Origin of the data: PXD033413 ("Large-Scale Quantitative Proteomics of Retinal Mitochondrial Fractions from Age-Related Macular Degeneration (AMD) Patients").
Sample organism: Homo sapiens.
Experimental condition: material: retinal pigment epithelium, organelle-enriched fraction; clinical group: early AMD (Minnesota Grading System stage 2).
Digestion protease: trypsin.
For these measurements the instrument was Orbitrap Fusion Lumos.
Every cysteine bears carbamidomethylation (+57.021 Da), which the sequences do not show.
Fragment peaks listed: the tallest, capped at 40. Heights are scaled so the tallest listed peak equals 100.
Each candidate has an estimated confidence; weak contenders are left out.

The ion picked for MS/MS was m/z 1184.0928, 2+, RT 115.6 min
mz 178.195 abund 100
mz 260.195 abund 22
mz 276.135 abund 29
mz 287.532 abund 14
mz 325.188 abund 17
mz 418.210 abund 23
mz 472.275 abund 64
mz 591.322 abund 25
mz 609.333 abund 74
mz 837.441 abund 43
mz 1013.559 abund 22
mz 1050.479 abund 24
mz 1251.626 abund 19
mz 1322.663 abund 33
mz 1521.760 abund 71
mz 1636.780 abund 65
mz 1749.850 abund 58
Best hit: AAFQSLLDAQADEAVLDHPDLK (0.90)
Modified residues: none; Chemical formula: C104H163N27O36; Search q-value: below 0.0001; Protein match: COMM domain-containing protein 3 (COMMD3, Q9UBI1); Position in protein: 31-52; Stretches of unproven order: A1-Q4, S5-L6, A9-Q10, D12-V15, L16-D17, P19-D20, L21-K22
Assigned peaks: 260.20 y2 +LK, 472.28 y4 +PD, 609.33 y5 +H, 837.44 y7 +LD, 1251.63 y11, 1322.66 y12 +A, 1521.76 y14 +AQ, 1636.78 y15 +D, 1749.85 y16 +L, 418.21 b4, 591.32 y5-H2O, 276.14 internal-FQ